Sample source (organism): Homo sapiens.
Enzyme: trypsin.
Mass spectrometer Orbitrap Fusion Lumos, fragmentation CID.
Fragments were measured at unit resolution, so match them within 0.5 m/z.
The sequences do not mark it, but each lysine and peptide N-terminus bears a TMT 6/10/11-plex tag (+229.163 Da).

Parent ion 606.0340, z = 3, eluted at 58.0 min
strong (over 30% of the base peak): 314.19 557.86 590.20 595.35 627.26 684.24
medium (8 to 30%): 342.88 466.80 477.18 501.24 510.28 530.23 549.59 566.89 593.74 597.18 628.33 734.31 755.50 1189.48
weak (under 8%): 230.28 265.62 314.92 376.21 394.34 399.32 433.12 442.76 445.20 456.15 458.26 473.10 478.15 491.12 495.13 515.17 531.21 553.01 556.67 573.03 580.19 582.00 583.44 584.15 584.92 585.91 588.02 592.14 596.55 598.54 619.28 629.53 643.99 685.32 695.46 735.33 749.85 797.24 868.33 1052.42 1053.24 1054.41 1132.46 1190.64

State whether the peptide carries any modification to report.
No modifications to list.

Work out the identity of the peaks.
314.19 y(4)++; 342.88 y(5)++; 376.21 y(1)+; 433.12 y(2)+; 442.76 y(7)++; 466.80 b(8)++; 477.18 b(3)-H2O+; 478.15 b(3)-H2O+ isotope; 495.13 b(3)+; 501.24 b(9)-H2O++; 510.28 b(9)++; 530.23 y(3)+; 531.21 y(3)+ isotope; 557.86 b(10)-H2O++; 566.89 b(10)++; 590.20 b(4)-H2O+; 595.35 b(11)++; 627.26 y(4)+; 628.33 y(4)+ isotope; 684.24 y(5)+; 685.32 y(5)+ isotope; 734.31 a(6)+; 797.24 y(6)+; 1132.46 b(10)+; 1189.48 b(11)+; 1190.64 b(11)+ isotope

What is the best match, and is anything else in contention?
HGAIPGGLSIGPPGK
Match probability: 0.99

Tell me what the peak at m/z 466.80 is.
The ion at m/z 466.80 is b(8)++, corresponding to the first 8 residues (HGAIPGGL), charge 2+.

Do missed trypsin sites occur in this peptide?
No.